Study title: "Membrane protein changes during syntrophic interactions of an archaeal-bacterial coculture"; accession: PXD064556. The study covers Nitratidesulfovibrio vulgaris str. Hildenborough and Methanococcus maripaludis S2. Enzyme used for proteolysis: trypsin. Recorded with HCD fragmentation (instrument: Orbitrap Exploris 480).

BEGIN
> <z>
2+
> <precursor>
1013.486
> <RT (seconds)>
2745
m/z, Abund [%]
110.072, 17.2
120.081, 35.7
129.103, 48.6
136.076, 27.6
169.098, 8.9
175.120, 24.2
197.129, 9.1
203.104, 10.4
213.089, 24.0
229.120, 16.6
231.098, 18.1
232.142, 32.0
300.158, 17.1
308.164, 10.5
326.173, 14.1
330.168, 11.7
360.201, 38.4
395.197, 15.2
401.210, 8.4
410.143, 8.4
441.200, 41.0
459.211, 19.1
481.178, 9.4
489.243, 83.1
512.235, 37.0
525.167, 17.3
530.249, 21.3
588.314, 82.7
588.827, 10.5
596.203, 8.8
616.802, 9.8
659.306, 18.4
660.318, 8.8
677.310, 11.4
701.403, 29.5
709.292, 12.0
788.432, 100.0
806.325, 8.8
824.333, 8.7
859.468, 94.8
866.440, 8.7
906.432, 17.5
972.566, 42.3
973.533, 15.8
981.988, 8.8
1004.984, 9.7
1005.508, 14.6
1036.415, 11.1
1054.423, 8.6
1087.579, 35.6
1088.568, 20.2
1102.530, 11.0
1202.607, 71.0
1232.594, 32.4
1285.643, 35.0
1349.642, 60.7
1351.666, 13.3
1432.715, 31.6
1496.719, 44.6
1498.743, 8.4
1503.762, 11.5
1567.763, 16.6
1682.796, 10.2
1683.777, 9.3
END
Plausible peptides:
1) ETLDAFM(ox)DDLASIVEQGR	firm, 99%
Formula: C85H136N22O33S
Theoretical neutral mass: 2024.9361 Da
Matched intensity: 72%
Bond coverage: 15 of 17
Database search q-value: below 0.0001
Protein: glycine dehydrogenase (aminomethyl-transferring) (gcvPB, Q72C60)
Observed mass: 2024.957 Da
Order taken from the database: E1-T2, D9-L10
Interpreted peaks: immonium F 120.081; y1 175.120; a2 203.104; b2-18 213.089; int. LD 229.120; b2 231.098; y2 232.142; int. LDA 300.158; b3-18 326.173; int. TLD 330.168; y3 360.201; int. FM(ox)D 410.143; b4-18 441.200; b4 459.211; int. DAFM(ox) 481.178; y4 489.243; b5-18 512.235; int. FM(ox)DD 525.167; b5 530.249; y5 588.314; b6-18 659.306; b6 677.310; y6 701.403; y7 788.432; y8 859.468; y10 1087.579; y11 1202.607; y12-64 1285.643; y12 1349.642; y13-64 1432.715; y13 1496.719; y14-64 1503.762; y14 1567.763; y15 1682.796